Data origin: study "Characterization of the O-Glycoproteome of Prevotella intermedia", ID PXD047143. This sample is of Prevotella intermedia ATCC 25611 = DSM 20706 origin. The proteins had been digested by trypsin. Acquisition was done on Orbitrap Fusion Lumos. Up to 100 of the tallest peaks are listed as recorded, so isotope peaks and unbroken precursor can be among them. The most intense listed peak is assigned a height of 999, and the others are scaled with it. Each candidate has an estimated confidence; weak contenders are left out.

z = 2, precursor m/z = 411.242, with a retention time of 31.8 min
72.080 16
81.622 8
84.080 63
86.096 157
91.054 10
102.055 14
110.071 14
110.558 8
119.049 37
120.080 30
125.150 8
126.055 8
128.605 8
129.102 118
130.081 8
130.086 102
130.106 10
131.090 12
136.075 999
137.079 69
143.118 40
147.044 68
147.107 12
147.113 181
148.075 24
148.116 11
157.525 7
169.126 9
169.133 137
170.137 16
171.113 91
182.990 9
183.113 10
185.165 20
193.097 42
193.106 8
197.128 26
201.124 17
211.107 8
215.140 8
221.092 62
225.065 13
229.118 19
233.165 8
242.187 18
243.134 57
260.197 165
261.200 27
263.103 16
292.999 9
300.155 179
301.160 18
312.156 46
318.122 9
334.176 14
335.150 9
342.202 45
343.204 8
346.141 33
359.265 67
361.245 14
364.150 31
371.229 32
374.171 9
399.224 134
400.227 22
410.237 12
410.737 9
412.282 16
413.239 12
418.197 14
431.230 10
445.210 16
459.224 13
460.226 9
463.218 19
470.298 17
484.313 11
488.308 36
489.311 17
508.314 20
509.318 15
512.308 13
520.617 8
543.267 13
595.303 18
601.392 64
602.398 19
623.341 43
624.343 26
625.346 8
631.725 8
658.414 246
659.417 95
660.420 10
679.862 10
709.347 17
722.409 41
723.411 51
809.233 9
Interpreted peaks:
147.113: y1 +K
260.197: y2 +I
359.265: y3 +V
488.308: y4 +E
601.392: y5 +L
658.414: y6 +G
221.092: b2 +YG
334.176: b3 +L
463.218: b4 +E
129.102: y1-H2O
130.086: y1-NH3
242.187: y2-H2O
470.298: y4-H2O
445.210: b4-H2O
193.097: a2
143.118: int. GL-CO
171.113: int. GL
201.124: int. EV-CO
211.107: int. EV-H2O
215.140: int. LE-CO
229.118: int. EV
243.134: int. LE
300.155: int. GLE
342.202: int. LEV
399.224: int. GLEV
72.080: Imm-V
84.080: Imm-K-NH3
86.096: Imm-L/I
102.055: Imm-E
136.075: Imm-Y
130.106: y1-H2O M+1
131.090: y1-NH3 M+1
137.079: Imm-Y M+1
148.116: y1 M+1
261.200: y2 M+1
301.160: int. GLE M+1
343.204: int. LEV M+1
400.227: int. GLEV M+1
489.311: y4 M+1
602.398: y5 M+1
659.417: y6 M+1
660.420: y6 M+2
Best match: YGLEVIK
ID confidence: 0.99
Modified residues: none
Molecular formula: C39H64N8O11
Calculated mass: 820.4695 Da
Precursor neutral mass: 820.469 Da
Residues whose order the peaks leave open: none